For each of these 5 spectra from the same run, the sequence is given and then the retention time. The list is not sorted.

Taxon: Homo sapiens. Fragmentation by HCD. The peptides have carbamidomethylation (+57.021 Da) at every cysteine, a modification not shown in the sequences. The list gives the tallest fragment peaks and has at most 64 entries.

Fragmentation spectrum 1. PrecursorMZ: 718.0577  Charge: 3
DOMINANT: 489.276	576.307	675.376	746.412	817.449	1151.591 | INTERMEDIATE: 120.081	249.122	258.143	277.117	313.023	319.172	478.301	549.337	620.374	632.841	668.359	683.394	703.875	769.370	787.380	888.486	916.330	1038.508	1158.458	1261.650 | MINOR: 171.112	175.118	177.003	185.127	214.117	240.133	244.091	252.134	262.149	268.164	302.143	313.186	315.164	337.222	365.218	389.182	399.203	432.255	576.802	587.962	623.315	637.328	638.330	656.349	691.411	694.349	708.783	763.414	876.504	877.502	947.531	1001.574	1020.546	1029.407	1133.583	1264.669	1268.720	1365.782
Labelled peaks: y6 = 576.307, y7 = 675.376, y8 = 746.412, b12 = 1151.591, y5 = 489.276, y9 = 817.449, y10 = 888.486, b8 = 787.380, y15++ = 683.394, b11 = 1038.508, b8-H2O = 769.370, int. PPGLL = 478.301, y3 = 319.172, int. PPGLLA = 549.337, b3 = 258.143, y1 = 175.118, y4 = 432.255, b7-H2O = 638.330, int. AAAV = 313.186, int. PPGL = 365.218, int. PGL = 268.164, b13 = 1264.669, y11 = 1001.574, int. PPG = 252.134, b4 = 389.182, b3-H2O = 240.133, y2 = 262.149, int. LA = 185.127, b12-H2O = 1133.583, int. MPGL = 399.203, int. AAA = 214.117, y14 = 1268.720, int. AVSG = 315.164, b2 = 171.112, y15 = 1365.782, y3-NH3 = 302.143
Top candidate: LGSMPGLMPPGLLAAAVSGLGSR
Estimated confidence: 99%
Retention time: 56.8 min

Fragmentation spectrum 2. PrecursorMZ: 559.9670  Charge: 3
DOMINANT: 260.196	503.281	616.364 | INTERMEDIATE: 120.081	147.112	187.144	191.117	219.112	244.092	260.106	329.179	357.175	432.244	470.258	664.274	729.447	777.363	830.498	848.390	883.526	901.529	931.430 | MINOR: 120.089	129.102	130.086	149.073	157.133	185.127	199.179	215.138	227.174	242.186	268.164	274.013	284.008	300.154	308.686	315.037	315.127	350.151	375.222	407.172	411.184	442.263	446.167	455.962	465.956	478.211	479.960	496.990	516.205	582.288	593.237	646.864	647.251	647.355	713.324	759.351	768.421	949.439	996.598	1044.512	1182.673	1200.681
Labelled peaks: y6 = 616.364, y5 = 503.281, y2 = 260.196, a2 = 191.117, imm F = 120.081, y4 = 432.244, b2 = 219.112, y8 = 830.498, y7 = 729.447, y1 = 147.112, b9-H2O = 931.430, int. LAGD = 357.175, int. MQ = 260.106, b6 = 664.274, int. TI-CO = 187.144, b7 = 777.363, y9 = 901.529, int. AGD = 244.092, y9-H2O = 883.526, b8 = 848.390, y1-H2O = 129.102, y9-H2O++ = 442.263, int. QGE = 315.127, int. IA = 185.127, b3 = 350.151, int. MQGE = 446.167, b9 = 949.439, y1-NH3 = 130.086, y12-H2O = 1182.673, b6-NH3 = 647.251, b10-H2O = 1044.512, int. GEI = 300.154, y3 = 375.222, int. TI = 215.138, y2-H2O = 242.186, y10-H2O = 996.598, y12 = 1200.681, b7-H2O = 759.351, int. FMQ = 407.172, int. IL-CO = 199.179, b4 = 478.211, int. IL = 227.174, y6++ = 308.686, int. IA-CO = 157.133
Top candidate: AFMQGEIATILAGDIK
Estimated confidence: 99%
Retention time: 54.7 min

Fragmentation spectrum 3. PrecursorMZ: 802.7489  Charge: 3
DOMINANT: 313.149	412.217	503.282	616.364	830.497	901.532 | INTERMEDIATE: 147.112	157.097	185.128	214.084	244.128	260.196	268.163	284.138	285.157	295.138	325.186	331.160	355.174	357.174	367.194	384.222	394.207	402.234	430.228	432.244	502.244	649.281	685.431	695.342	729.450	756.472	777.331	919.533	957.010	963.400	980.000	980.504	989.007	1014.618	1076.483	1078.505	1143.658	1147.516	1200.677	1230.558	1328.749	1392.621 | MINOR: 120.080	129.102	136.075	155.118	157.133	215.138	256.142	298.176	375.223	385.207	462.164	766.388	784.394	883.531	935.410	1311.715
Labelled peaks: y9 = 901.532, y6 = 616.364, y8 = 830.497, y5 = 503.282, b5-H2O = 412.217, b4-H2O = 313.149, y18++ = 989.007, y2 = 260.196, y10 = 1014.618, b5 = 430.228, y4 = 432.244, a5 = 402.234, int. PW = 284.138, y7 = 729.450, b4 = 331.160, y12 = 1200.677, int. PWA = 355.174, b7-H2O = 695.342, y18-H2O++ isotope = 980.504, int. IA = 185.128, int. LAGD = 357.174, int. PWAFM(ox)Q = 777.331, y1 = 147.112, y11 = 1143.658, int. PWAF = 502.244, y18-CH4SO++ = 957.010, int. PWAFM(ox) = 649.281, b3 = 244.128, y18-H2O++ = 980.000, b2 = 157.097, b10 = 1078.505, b13 = 1392.621, a2 = 129.102, int. PW-CO = 256.142, imm F = 120.080, b8 = 784.394, b8-H2O = 766.388, int. M(ox)QGE = 462.164, int. IA-CO = 157.133, y3 = 375.223, y13-NH3 = 1311.715, int. TI = 215.138
Top candidate: VGSSVPWAFM(ox)QGEIATILAGDIK
Estimated confidence: 99%
Retention time: 56.6 min

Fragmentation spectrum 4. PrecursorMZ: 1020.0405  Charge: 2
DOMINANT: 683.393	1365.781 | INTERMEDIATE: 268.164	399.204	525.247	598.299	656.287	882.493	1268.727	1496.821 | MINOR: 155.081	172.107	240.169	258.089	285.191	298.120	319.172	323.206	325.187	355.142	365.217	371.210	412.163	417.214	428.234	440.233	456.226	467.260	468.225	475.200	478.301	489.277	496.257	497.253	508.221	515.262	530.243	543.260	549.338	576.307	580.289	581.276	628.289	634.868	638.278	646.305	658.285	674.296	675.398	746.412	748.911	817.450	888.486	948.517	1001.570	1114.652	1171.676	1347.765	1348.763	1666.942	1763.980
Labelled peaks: y15 = 1365.781, y15++ = 683.393, b7-H2O = 656.287, int. PGL = 268.164, y19++ = 882.493, b6-H2O = 525.247, int. MPGL = 399.204, y14 = 1268.727, y16 = 1496.821, b7 = 674.296, b6 = 543.260, y11 = 1001.570, y10 = 888.486, b4-H2O = 355.142, int. PG = 155.081, y6 = 576.307, y9 = 817.450, y8 = 746.412, a7 = 646.305, y15-NH3 = 1348.763, y13 = 1171.676, y15-H2O = 1347.765, y14++ = 634.868, b3-H2O = 258.089, a6 = 515.262, int. PPGLL = 478.301, b5-H2O = 412.163, y3 = 319.172, int. PPGL = 365.217, y16++ = 748.911, y5 = 489.277, int. PGLMP = 496.257, y19 = 1763.980, int. PPGLLA = 549.338, y12 = 1114.652
Top candidate: GSMPGLMPPGLLAAAVSGLGSR
Estimated confidence: 99%
Retention time: 56.6 min

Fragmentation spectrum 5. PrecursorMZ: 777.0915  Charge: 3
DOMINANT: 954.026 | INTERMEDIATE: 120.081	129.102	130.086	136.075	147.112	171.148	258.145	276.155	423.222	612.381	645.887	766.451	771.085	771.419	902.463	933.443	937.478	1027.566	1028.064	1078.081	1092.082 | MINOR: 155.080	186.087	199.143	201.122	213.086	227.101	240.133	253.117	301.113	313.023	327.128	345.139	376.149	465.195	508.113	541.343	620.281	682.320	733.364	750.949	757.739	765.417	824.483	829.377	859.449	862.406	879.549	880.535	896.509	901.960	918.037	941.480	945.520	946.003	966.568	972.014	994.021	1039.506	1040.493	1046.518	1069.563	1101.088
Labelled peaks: b19++ = 954.026, b21++ = 1092.082, precursor-NH3+++ = 771.419, y1 = 147.112, b20++ isotope = 1028.064, y3 = 423.222, b20++ = 1027.566, y1-H2O = 129.102, b6 = 612.381, imm F = 120.081, y1-NH3 = 130.086, y2 = 276.155, b13++ = 645.887, y2-H2O = 258.145, precursor-H2O+++ = 771.085, y21-H2O++ = 1078.081, b8 = 766.451, y9 = 1039.506, b10 = 966.568, b9 = 879.549, b19-NH3++ = 945.520, b18++ = 896.509, b16++ = 824.483, b15++ = 750.949, y16++ = 859.449, int. LS = 201.122, y7 = 829.377, int. PG = 155.080, b5 = 541.343
Top candidate: RGLTLAPGLSPARPLFGSDFEK
Estimated confidence: 99%
Retention time: 45.8 min